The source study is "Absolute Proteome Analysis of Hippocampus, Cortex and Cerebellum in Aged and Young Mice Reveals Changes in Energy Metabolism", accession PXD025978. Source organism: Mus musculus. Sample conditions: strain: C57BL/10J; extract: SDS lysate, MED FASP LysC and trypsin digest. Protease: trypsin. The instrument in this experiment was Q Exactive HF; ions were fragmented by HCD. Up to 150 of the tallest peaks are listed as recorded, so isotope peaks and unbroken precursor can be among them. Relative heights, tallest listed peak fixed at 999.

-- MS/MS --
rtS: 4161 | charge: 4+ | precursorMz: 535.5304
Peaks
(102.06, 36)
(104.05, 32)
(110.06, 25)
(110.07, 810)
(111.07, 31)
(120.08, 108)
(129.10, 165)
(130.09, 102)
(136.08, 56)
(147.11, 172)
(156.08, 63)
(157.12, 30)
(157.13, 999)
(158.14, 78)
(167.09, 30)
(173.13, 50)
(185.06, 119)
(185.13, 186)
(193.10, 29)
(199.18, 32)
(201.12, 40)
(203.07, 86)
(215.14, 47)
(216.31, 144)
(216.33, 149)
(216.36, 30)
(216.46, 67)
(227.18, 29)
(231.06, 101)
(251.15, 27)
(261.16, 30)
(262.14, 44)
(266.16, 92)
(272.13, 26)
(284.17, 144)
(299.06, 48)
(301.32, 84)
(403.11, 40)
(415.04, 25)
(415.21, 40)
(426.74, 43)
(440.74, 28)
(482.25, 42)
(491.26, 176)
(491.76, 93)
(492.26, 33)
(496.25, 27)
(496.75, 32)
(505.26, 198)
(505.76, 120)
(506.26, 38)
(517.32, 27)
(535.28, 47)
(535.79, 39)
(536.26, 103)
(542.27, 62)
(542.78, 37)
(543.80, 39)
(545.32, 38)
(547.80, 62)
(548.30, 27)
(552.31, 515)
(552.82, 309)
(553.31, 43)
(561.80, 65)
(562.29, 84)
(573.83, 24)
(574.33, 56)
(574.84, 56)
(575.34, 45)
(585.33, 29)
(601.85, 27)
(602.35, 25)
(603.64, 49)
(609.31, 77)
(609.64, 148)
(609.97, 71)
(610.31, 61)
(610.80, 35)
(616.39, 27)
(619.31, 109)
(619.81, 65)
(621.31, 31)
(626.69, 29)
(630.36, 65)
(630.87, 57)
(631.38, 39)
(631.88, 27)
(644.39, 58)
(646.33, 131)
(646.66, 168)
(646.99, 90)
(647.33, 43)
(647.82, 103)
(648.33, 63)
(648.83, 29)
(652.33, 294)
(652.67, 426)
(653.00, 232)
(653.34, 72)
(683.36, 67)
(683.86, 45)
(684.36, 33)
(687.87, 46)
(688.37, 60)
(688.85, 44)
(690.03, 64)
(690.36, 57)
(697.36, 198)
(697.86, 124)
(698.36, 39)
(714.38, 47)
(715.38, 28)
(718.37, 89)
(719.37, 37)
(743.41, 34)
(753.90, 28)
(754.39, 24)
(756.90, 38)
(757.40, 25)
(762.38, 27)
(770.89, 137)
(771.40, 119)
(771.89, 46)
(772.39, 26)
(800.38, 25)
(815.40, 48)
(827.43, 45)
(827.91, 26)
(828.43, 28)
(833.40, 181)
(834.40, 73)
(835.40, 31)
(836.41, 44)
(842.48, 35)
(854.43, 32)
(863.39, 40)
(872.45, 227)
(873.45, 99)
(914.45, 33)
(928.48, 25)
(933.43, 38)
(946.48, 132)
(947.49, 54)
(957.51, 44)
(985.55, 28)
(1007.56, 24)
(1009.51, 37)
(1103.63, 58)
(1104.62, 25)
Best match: AIEIRSVETGHLDGVFMHK
Match confidence: 0.99
Close rivals: none
Chemical formula: C94H151N27O28S
Error: -0.8 ppm
Backbone bonds with an ion: 11 of 18
Order not fixed by the main ion series: I4-E8, T9-G10, G14-F16
Explained peaks: 102.06 -> imm. E, 104.05 -> imm. M, 110.07 -> imm. H, 111.07 -> imm. H iso1, 120.08 -> imm. F, 129.10 -> y1-H2O, 130.09 -> y1-NH3, 147.11 -> y1, 157.13 -> a2, 158.14 -> a2 iso1, 185.13 -> b2, 251.15 -> HL internal, 266.16 -> y2-H2O, 272.13 -> DGV internal, 284.17 -> y2, 415.21 -> y3, 542.27 -> y9²⁺, 542.78 -> y9²⁺ iso1, 609.31 -> y16³⁺, 609.64 -> y16³⁺ iso1, 609.97 -> y16³⁺ iso2, 610.31 -> y16³⁺ iso3, 619.31 -> b17³⁺, 621.31 -> y11²⁺, 652.33 -> y17³⁺, 652.67 -> y17³⁺ iso1, 653.00 -> y17³⁺ iso2, 653.34 -> y17³⁺ iso3, 690.03 -> y18³⁺, 690.36 -> y18³⁺ iso1, 718.37 -> y6, 833.40 -> y7, 834.40 -> y7 iso1, 835.40 -> y7 iso2, 854.43 -> b16-NH3²⁺, 928.48 -> b17²⁺, 946.48 -> y8, 947.49 -> y8 iso1